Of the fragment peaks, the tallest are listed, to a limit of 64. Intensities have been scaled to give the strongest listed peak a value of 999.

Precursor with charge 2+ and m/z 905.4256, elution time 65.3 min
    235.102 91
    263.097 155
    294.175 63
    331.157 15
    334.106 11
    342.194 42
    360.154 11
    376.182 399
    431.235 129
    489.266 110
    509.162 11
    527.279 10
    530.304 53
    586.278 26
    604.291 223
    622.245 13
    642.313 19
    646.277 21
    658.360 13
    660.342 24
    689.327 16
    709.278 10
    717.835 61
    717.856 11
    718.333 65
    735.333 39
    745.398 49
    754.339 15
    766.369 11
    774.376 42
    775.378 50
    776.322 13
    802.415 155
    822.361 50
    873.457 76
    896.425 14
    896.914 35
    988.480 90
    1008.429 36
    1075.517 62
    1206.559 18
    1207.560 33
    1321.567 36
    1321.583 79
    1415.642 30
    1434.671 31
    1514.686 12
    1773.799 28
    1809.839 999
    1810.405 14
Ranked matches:
1. DFLLDMSDAGAQVH[Oxidation]FK 0.98
Elemental formula: C80H120N20O26S
Theoretical neutral mass: 1808.8403 Da
Matched intensity: 78%
Order not shown by the fragments: D1-F2, A11-K16
Fragment annotation: [(263.097, "b2+"), (334.106, "int. DMS"), (376.182, "b3+"), (489.266, "b4+"), (586.278, "b5-H2O+"), (604.291, "b5+"), (717.835, "y13++"), (718.333, "y13++ M+1"), (735.333, "b6+"), (745.398, "y6+"), (774.376, "y14++"), (802.415, "y7+"), (822.361, "b7+"), (873.457, "y8+"), (896.425, "parent-H2O++"), (896.914, "parent-NH3++"), (988.480, "y9+"), (1008.429, "b9+"), (1075.517, "y10+"), (1206.559, "y11+"), (1321.583, "y12+"), (1434.671, "y13+"), (1809.839, "parent+")]

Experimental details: Proteolytic enzyme: trypsin.